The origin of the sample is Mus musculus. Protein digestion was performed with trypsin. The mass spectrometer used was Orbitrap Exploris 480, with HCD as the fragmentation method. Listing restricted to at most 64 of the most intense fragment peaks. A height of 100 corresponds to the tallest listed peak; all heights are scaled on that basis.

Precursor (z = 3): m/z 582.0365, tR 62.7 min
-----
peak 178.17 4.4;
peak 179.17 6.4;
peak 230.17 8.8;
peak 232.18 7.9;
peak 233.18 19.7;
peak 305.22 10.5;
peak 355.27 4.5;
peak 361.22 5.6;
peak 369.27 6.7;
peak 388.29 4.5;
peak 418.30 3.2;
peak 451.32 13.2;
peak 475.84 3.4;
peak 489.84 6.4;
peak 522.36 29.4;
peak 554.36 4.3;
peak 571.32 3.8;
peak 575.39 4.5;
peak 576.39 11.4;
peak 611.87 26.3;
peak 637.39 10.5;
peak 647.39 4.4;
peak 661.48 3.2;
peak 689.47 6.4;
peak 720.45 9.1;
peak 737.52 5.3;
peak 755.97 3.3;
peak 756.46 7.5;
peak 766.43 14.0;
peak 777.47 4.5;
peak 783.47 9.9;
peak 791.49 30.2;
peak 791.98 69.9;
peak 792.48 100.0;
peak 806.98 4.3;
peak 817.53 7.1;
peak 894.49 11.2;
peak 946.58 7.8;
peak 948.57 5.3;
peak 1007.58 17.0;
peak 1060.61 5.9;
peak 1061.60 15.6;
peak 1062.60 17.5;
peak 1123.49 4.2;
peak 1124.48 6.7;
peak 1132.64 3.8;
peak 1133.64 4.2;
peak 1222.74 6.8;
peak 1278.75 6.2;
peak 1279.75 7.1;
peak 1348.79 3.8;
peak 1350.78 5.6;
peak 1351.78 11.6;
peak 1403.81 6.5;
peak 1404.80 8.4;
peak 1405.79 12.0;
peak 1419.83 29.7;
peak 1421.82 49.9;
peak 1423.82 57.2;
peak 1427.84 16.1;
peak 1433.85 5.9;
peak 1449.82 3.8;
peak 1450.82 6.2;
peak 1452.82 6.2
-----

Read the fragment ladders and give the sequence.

Since the precursor at m/z 582.0365 has charge 3+, its neutral mass is 1743.088 Da.

y series, C-terminal residue first, counted from water plus a proton (19.018):
y1 451.32: +432.30 = K(+304.21)
y2 522.36: +71.04 = A
y3 637.39: +115.03 = D
y4 766.43: +129.04 = E
y5 894.49: +128.06 = Q
y6 1007.58: +113.09 = L/I
Last y ion to MH+: 736.51 = K(+304.21) with the terminal +304.21

From a start of one proton (1.007), the b ions read from the N-terminal end:
b1 737.52: +736.51 = K(+304.21) with the terminal +304.21
b? 1222.74: +485.22 = residues left unassigned
End of the b ladder to MH+ - H2O: 503.34 = possibly A + K(+304.21) (order not shown)

Peptide match [TMTpro]-K[TMTpro]LQEDAK[TMTpro]; calc. mass 1743.071 Da. Telling L from I takes more than these masses.

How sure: 0.99
Matched peaks:
- 305.22: cleaved tag
- 369.27: b1++
- 451.32: y1
- 489.84: b3++
- 522.36: y2
- 554.36: b4++
- 611.87: b5++
- 637.39: y3
- 647.39: b6++
- 737.52: b1
- 766.43: y4
- 894.49: y5
- 1007.58: y6
- 1222.74: b5